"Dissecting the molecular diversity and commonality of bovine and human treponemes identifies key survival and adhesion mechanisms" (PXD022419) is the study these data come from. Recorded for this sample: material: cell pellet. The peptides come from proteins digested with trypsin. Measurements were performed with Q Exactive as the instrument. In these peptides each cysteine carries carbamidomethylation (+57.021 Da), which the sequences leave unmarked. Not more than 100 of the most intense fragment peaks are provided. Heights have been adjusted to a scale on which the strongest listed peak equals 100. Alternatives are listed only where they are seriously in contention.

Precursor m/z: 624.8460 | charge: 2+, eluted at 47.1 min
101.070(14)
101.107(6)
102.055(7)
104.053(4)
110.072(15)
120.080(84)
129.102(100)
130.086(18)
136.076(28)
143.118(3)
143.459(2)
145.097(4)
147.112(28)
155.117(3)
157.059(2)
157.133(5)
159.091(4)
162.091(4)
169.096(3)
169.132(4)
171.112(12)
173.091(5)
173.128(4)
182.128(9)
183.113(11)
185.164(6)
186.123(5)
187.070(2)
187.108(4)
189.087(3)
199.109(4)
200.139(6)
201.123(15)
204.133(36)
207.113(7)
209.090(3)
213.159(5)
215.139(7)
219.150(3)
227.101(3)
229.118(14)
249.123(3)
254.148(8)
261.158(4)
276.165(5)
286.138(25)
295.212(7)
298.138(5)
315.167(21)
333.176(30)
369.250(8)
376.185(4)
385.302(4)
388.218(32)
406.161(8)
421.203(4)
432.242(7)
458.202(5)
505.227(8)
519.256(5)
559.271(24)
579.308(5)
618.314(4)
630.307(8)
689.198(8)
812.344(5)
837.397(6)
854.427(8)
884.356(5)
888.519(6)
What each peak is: 147.112 = y1; 204.133 = y2; 333.176 = y3; 432.242 = y4; 579.308 = y5; 837.397 = y7; 200.139 = b2; 129.102 = y1-H2O; 130.086 = y1-NH3; 186.123 = y2-H2O; 187.108 = y2-NH3; 315.167 = y3-H2O; 182.128 = b2-H2O; 183.113 = b2-NH3; 295.212 = b3-H2O; 101.107 = a1; 286.138 = internal VEG; 376.185 = internal EFV; 406.161 = internal EEF; 505.227 = internal VEEF; 102.055 = E immonium; 120.080 = F immonium
ID: KALVEEFVEGK
Chance of being right: 99%
Other candidates: none close
PTMs: none
Monoisotopic mass: 1247.6762 Da
Error: +1.0 ppm
Matched intensity: 56%
Cleavages seen: 7 of 10
From protein: ATP-grasp domain-containing protein (HMPREF9195_00278, A0AA87NN07)
Order not shown by the fragments: K1-A2, L3-V4